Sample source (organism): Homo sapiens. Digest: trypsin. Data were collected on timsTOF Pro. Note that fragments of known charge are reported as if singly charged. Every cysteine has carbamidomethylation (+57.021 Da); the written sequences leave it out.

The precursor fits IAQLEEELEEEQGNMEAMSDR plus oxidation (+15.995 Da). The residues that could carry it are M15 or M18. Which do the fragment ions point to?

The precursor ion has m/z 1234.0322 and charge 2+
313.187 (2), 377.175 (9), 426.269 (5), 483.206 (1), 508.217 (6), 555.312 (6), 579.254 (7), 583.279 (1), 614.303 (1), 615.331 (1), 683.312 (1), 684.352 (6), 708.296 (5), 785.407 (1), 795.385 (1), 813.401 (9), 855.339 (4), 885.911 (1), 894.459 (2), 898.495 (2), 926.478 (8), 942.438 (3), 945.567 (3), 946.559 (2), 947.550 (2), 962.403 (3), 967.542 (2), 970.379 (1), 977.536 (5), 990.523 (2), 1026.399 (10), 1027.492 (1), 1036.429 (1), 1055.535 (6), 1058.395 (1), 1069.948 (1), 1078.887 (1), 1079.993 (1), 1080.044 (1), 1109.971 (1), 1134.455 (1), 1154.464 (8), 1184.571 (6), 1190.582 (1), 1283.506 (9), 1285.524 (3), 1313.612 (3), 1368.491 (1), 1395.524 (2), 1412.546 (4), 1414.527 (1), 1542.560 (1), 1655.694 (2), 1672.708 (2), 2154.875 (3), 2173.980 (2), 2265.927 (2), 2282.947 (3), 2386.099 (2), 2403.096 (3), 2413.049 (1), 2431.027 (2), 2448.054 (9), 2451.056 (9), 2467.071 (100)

The site is M15: IAQLEEELEEEQGNM[+15.9949]EAMSDR. y4 at 508.217, y5 at 579.254 and y6 at 708.296 can be explained by M15 but not by M18.

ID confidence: confident
Peak labels:
313.187 b3
377.175 y3
426.269 b4
508.217 y4
555.312 b5
579.254 y5
684.352 b6
708.296 y6
785.407 a7
795.385 b7-H2O
813.401 b7
855.339 y7
926.478 b8
962.403 y9-CH4SO
1026.399 y9
1055.535 b9
1154.464 y10
1184.571 b10
1283.506 y11
1313.612 b11
1395.524 y12-NH3
1412.546 y12
2154.875 y18
2265.927 y19-NH3
2282.947 y19
2467.071 parent